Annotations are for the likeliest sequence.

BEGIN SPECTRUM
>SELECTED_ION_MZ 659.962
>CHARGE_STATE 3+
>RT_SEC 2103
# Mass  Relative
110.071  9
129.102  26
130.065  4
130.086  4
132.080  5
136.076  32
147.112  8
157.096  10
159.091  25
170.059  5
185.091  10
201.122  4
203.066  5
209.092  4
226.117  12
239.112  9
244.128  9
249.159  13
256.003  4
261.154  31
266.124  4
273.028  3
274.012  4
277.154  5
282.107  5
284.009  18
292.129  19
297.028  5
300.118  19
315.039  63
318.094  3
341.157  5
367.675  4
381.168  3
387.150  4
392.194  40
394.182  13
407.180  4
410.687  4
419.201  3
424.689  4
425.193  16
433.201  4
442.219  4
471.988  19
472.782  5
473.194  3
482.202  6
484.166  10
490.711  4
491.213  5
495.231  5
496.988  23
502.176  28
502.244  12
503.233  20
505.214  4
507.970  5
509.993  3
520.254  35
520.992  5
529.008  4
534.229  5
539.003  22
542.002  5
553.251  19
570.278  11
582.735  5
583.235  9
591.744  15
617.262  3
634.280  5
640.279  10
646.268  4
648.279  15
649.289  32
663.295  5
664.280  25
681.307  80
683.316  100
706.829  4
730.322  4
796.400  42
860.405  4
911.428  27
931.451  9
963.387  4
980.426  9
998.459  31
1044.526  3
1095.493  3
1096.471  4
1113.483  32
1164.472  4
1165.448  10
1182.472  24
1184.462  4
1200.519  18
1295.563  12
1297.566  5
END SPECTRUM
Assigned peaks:
110.071	Imm-H
129.102	y1-H2O
130.086	y1-NH3
136.076	Imm-Y
147.112	y1
157.096	internal PS-CO
159.091	Imm-W
185.091	internal PS
203.066	internal SD
226.117	internal QP
239.112	internal TH
244.128	y2-NH3
249.159	internal LY-CO
261.154	y2
266.124	internal HQ
277.154	internal LY
282.107	internal PSD-H2O
292.129	internal YQ
300.118	internal PSD
318.094	internal DSD
341.157	b5^2+
381.168	b6-NH3^2+
387.150	internal PSDS
392.194	y3
394.182	internal HQQ
407.180	b3-H2O
424.689	b7-NH3^2+
425.193	b3
433.201	b7^2+
482.202	b8-NH3^2+
490.711	b8^2+
491.213	b8^2+ 13C
495.231	internal THQQ
502.176	internal PSDSD
502.244	y4-H2O
503.233	y4-NH3
520.254	y4
534.229	b9^2+
553.251	b4
582.735	b10-H2O^2+
583.235	b10-NH3^2+
591.744	b10^2+
640.279	y11-H2O^2+
648.279	b11^2+
649.289	y11^2+
663.295	b5-H2O
664.280	b5-NH3
681.307	b5
683.316	y5
796.400	y6
911.428	y7
963.387	b8-NH3
980.426	b8
998.459	y8
1113.483	y9
1164.472	b10-H2O
1165.448	b10-NH3
1182.472	b10
1200.519	y10
1295.563	b11
1297.566	y11
Sequences that fit:
* WTHQQPSDSDLYQMNK (secure, 99%)
Modifications: none
Elemental formula: C85H124N24O29S
Bonds covered: 13 of 15
Taxon: Homo sapiens
Order taken from the database: W1-H3

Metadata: The sample comes from Homo sapiens. Digestion of the proteins employed trypsin. Tandem mass spectra were obtained by HCD.